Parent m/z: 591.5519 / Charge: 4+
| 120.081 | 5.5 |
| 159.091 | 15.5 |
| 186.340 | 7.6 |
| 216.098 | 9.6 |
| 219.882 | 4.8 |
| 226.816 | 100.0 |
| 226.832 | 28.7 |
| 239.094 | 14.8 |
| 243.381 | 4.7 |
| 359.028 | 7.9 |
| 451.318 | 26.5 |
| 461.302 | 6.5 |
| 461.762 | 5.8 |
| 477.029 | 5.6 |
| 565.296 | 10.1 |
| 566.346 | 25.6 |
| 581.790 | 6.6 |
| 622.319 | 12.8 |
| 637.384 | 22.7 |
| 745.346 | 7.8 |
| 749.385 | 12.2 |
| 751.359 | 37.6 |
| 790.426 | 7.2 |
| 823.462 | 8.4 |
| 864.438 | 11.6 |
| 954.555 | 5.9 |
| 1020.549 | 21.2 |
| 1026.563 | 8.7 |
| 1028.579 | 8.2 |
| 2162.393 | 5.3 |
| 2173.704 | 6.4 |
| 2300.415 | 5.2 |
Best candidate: [TMTpro]-MEGELTNTMTQWADK[TMTpro] (0.99)
Modified residues: a TMTpro tag on the N-terminus and a TMTpro tag on K15
Chemical formula: C89[13C]14H165N21[15N]4O33S2
Calculated monoisotopic mass: 2362.1794 Da
Matched intensity: 37%
Bond coverage: 8 of 14
Measured neutral mass: 2362.178 Da
Order taken from the database: M1-E2, T6-Q11
Peak assignments:
m/z 159.091: imm W
m/z 451.318: y1+
m/z 565.296: b2+
m/z 566.346: y2+
m/z 622.319: b3+
m/z 637.384: y3+
m/z 751.359: b4+
m/z 823.462: y4+
m/z 864.438: b5+

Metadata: Digest: trypsin. What were the spectra measured on? Orbitrap Fusion Lumos.